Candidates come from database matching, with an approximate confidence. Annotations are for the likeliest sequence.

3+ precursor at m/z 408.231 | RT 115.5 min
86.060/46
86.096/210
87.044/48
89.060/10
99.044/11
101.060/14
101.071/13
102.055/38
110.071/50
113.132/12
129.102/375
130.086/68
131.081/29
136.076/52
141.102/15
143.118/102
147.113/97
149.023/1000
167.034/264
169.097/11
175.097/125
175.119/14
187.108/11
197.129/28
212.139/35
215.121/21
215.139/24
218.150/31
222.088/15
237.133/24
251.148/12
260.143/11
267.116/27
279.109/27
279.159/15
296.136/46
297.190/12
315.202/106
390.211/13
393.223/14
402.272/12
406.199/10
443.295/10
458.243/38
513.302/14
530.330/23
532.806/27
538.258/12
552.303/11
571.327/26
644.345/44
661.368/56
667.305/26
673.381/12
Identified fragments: y1 +K at 147.11; y2 +A at 218.15; y3 +P at 315.20; y4 +K at 443.30; y9²⁺ at 532.81; b2 +(+57.02)-TH at 296.14; b4 +LE at 538.26; b5 +E at 667.31; y1-H2O at 129.10; y1-NH3 at 130.09; y3-H2O at 297.19; a1 at 131.08; immonium L/I at 86.10; immonium E at 102.06; immonium H at 110.07
Best match: (+57.02)-THLEELKPAK - 0.80; TH(+57.02)LEELKPAK - 0.10
The peaks do not settle the modification site.
Precursor neutral mass: 1221.671 Da

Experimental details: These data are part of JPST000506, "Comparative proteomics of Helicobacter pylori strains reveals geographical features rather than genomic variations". Conditions of this sample: organism: Helicobacter pylori. The digest was prepared with trypsin.